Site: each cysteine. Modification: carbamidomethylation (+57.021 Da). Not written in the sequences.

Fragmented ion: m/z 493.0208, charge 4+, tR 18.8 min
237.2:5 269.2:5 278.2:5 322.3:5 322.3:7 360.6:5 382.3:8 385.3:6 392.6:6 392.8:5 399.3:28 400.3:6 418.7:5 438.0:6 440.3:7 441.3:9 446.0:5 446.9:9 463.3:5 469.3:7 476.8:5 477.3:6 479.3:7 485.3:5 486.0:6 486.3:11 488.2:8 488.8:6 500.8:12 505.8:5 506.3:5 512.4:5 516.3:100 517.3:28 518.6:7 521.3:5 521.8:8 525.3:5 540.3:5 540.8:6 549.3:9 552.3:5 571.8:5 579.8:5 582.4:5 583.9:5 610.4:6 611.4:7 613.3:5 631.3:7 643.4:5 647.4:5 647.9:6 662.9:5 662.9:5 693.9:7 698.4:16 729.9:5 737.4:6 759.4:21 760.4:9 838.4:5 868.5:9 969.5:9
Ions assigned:
mz,ion
382.3,b3-NH3+
399.3,b3+
400.3,b3+ M+1
446.9,b12+++
500.8,y8++
516.3,y4+
517.3,y4+ M+1
549.3,b10++
579.8,y10++
613.3,y5-H2O+
631.3,y5+
693.9,y12++
698.4,b6+
737.4,y13++
759.4,y6+
760.4,y6+ M+1
868.5,b8+
969.5,b9+
Proposed sequence: RNKPSDLGTKLQDPRIM, near certain
Formula: C83H145N27O26S
Backbone bonds with an ion: 11 of 16
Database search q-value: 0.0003
Protein: Stress-induced-phosphoprotein 1 (STIP1, P31948)
Residues: 160-176
Organism: Homo sapiens
Precursor neutral mass: 1968.054 Da

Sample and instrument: Derived from Homo sapiens. Conditions of this sample: material: neural retina; clinical group: healthy (no visual impairment). Protease used: chymotrypsin. Acquisition instrument: timsTOF Pro 2. Low-resolution MS/MS; allow 0.5 m/z on fragment masses.